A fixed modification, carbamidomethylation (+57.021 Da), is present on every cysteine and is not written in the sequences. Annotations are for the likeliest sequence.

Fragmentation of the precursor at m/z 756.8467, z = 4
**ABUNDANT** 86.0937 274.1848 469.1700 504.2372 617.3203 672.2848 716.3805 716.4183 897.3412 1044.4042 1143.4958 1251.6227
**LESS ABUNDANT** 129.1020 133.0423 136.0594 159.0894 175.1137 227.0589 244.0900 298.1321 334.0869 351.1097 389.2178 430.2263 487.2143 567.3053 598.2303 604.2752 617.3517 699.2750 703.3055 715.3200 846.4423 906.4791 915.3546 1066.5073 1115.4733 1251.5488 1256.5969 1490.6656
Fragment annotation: 274.18: y2 +VR, 389.22: y3 +D, 504.24: y4 +D, 617.32: y5 +I, 716.38: y6 +V, 906.48: y7 +W(+3.99), 1066.51: y8 +C, 672.28: b6, 915.35: b8 +QD, 1044.40: b9 +E, 487.21: y4-NH3, 1490.67: y12-H2O, 469.17: b5-NH3, 897.34: b8-H2O, 351.11: int(CW(+3.99)), 86.09: imm L/I, 133.04: imm C(cam), 159.09: imm W
Peptide matches:
1. QGDQGWQDEVLM(+15.99)IQEGQCW(+3.99)VIDDVR - 40%
Neutral mass: 3023.358 Da

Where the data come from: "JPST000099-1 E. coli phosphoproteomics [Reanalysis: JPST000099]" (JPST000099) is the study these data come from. Material from Escherichia coli was analysed. Sample conditions: extract: phosphopeptide enrichment. enzyme=trypsin. Which instrument? TripleTOF 5600.